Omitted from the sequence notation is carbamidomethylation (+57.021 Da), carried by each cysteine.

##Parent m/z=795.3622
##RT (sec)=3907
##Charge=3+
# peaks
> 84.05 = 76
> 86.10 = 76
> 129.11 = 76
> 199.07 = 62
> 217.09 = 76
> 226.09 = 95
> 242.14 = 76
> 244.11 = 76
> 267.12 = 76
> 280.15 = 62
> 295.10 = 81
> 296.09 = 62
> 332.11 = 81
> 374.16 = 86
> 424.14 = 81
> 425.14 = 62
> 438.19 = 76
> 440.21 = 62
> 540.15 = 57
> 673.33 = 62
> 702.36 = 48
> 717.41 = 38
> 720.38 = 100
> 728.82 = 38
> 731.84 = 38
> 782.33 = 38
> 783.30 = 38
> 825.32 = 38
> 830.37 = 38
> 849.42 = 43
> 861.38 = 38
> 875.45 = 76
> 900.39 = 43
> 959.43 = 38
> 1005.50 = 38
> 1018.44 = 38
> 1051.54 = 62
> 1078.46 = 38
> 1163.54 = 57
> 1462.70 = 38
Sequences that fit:
#1 ENSEDIYAGIEWQEGSTEAKK (prob. 60%)
Observed mass: 2383.065 Da
Peaks accounted for: 280.15: y5-17(2+); 702.36: y7-18; 720.38: y7; 731.84: y13(2+); 849.42: y8; 1163.54: y10; 1462.70: y13

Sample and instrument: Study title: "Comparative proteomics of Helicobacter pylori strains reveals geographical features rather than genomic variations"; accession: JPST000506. The sample: organism: Helicobacter pylori. The digestion used trypsin.